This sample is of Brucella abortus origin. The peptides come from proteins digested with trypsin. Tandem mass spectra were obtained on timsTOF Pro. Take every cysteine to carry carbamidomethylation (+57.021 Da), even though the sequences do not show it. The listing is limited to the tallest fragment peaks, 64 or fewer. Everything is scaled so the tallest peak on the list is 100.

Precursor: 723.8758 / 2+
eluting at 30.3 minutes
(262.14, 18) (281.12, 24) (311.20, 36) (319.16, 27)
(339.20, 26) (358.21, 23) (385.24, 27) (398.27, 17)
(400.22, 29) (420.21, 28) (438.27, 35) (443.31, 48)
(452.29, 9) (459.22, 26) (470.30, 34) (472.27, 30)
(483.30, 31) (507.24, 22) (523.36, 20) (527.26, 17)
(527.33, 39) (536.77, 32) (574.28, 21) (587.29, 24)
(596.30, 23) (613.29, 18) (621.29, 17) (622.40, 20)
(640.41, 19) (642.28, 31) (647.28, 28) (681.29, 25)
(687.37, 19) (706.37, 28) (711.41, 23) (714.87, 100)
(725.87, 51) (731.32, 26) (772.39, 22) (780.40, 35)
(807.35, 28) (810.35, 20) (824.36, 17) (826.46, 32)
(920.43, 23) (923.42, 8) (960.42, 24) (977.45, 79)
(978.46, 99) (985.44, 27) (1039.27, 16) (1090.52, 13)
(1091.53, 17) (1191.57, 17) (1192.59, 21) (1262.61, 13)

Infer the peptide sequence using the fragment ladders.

Precursor: m/z 723.8758; charge: 2+; neutral mass: 1445.737 Da.

y-ion ladder, read starting at the C-terminus, from H2O plus a proton (19.018):
y2 262.14: +243.12 = a gap that could be D + K, or R + S
y3 319.16: +57.02 = G
y4 420.21: +101.05 = T
y5 507.24: +87.03 = S
y6 621.29: +114.05 = N
y 807.35: +186.06 = a gap that could be W, or A + D, or E + G
y 920.43: +113.08 = L/I
y 977.45: +57.02 = G
y 1090.52: +113.07 = L/I
y 1191.57: +101.05 = T
y 1262.61: +71.04 = A
From the final y ion to the full peptide (MH+): 184.13 = a gap that could be A + L/I

b series from the N-terminal end, starting value H+ (1.007):
b 470.30: +469.29 = a gap, not read here
b 640.41: +170.11 = a gap that could be A + V, or G + L/I
b 826.46: +186.05 = a gap that could be A + D, or E + G

Sequence with mass gaps: (184.13 Da)ATLGL(186.05 Da)NSTG(243.12 Da). I and L are not distinguished.

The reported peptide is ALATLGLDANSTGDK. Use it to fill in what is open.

184.13 = AL (calculated 184.121)
186.05 = DA (calculated 186.064)
243.12 = DK (calculated 243.122)
The peptide's calculated mass is 1445.736 Da.

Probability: 99%
Identified fragments:
mz,ion
262.14,y2
319.16,y3
420.21,y4
507.24,y5
621.29,y6
807.35,y8
920.43,y9
977.45,y10
1090.52,y11
1191.57,y12
596.30,y12^2
1262.61,y13
470.30,b5
640.41,b7
826.46,b9
960.42,y10-NH3
536.77,y11-H2O^2
587.29,y12-H2O^2
339.20,b4-H2O
452.29,b5-H2O
622.40,b7-H2O
714.87,precursor-H2O^2
385.24,internal TLGL
1091.53,y11 M+1